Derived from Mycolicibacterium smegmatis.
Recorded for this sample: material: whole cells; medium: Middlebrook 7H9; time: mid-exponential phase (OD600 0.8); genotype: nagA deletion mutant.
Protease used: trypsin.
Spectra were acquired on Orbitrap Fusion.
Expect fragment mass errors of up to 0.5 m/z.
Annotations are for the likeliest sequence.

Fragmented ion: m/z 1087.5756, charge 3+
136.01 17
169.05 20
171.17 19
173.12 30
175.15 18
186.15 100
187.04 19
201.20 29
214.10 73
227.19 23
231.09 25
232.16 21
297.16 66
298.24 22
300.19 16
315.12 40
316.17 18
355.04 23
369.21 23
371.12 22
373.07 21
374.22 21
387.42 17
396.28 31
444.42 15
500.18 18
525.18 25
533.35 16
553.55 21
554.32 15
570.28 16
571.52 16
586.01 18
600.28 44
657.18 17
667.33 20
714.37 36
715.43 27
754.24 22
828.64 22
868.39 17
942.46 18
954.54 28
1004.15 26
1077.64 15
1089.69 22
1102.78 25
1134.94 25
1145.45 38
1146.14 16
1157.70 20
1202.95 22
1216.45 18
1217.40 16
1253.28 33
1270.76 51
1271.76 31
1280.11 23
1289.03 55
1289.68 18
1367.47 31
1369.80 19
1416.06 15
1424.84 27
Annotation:
175.15 → y1 +R
232.16 → y2 +G
374.22 → y4 +AA
600.28 → y6 +LI
715.43 → y7 +D
1270.76 → y13
1369.80 → y14 +V
1145.45 → y23^2
1202.95 → y24^2 +D
1253.28 → y25^2 +T
1289.03 → y26^2 +A
214.10 → b2 +NV
315.12 → b3 +T
297.16 → b3-H2O
396.28 → b4-H2O
667.33 → b7-H2O
186.15 → a2
1271.76 → y13 13C
Interpretation: NVTVDGVATDIGLVGDVEHVNAGSLLDLIAAGR
P(correct): 0.99
Other candidates: none in contention
Modified residues: none
Calculated monoisotopic mass: 3259.7048 Da
Intensity explained: 42%
Bonds covered: 13 of 32
From protein: Acetylglutamate kinase (argB, A0QYT0)
Measured neutral mass: 3259.705 Da